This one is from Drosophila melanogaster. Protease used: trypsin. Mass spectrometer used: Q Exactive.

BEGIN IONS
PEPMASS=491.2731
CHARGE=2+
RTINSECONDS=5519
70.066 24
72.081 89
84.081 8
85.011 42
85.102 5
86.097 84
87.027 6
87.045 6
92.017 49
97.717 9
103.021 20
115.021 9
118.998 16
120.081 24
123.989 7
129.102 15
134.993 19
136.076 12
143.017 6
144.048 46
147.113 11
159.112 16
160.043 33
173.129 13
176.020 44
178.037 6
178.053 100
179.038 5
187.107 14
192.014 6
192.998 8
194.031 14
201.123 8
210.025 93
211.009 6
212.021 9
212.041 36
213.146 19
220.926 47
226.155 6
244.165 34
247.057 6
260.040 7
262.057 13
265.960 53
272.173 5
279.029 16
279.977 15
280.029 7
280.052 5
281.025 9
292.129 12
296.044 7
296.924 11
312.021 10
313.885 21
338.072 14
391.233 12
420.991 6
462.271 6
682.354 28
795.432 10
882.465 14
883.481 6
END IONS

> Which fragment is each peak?
147.113 (y1 +K), 244.165 (y2 +P), 391.233 (y3 +F), 462.271 (y4 +A), 682.354 (y6 +GY), 795.432 (y7 +I), 882.465 (y8 +S), 187.107 (b2 +VS), 129.102 (y1-H2O), 226.155 (y2-H2O), 159.112 (a2), 292.129 (int(GYA)), 70.066 (imm(P)), 72.081 (imm(V)), 84.081 (imm(K-NH3)), 86.097 (imm(L/I)), 120.081 (imm(F)), 136.076 (imm(Y))

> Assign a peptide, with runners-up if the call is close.
VSIGYAFPK
Assignment confidence: very high, 99%

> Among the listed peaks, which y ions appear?
y1, y2, y3, y4, y6, y7 and y8.

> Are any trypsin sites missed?
It has none.

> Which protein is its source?
Uncharacterized protein, isoform A (Dmel\CG13048, Q9VV17), residues 173 to 181.

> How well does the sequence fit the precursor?
Taking 491.2738 as the calculated m/z, the error equals -1.5 ppm.